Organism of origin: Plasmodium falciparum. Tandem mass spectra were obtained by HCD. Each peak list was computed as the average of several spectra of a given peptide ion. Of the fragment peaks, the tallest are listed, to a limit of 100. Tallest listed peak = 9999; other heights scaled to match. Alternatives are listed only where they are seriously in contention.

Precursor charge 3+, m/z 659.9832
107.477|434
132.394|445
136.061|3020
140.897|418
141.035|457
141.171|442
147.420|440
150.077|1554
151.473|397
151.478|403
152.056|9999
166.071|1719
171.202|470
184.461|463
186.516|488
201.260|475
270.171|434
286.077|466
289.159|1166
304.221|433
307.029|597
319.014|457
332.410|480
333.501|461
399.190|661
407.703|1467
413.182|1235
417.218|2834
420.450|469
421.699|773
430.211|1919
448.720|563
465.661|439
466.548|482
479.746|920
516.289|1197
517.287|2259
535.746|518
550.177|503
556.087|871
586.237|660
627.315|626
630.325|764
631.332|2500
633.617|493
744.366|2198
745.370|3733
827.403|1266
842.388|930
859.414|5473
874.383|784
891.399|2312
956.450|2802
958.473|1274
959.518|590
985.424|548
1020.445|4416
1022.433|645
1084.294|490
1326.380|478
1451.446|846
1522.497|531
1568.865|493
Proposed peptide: [iTRAQ4plex]-IC[Carbamidomethyl]VNNNVEM[Oxidation]NNVQNR 99%
PTMs: an iTRAQ 4-plex tag on the N-terminus, carbamidomethylation on C2 and oxidation on M9; Chemical formula: C75[13C]3H132N27[15N]O28S2; Matched intensity: 46%; Bond coverage: 11 of 14; Order not shown by the fragments: I1-V3, N14-R15
Annotated peaks: y2 at 289.159, y3 at 417.218, y4 at 516.289, y5 at 630.325, y6 at 744.366, y7 at 891.399, y8 at 1020.445, b3 at 517.287, b4 at 631.332, b5 at 745.370, b6 at 859.414, b7 at 958.473, y7-CH4SO at 827.403, y7-NH3 at 874.383, y8-CH4SO at 956.450, b6-NH3 at 842.388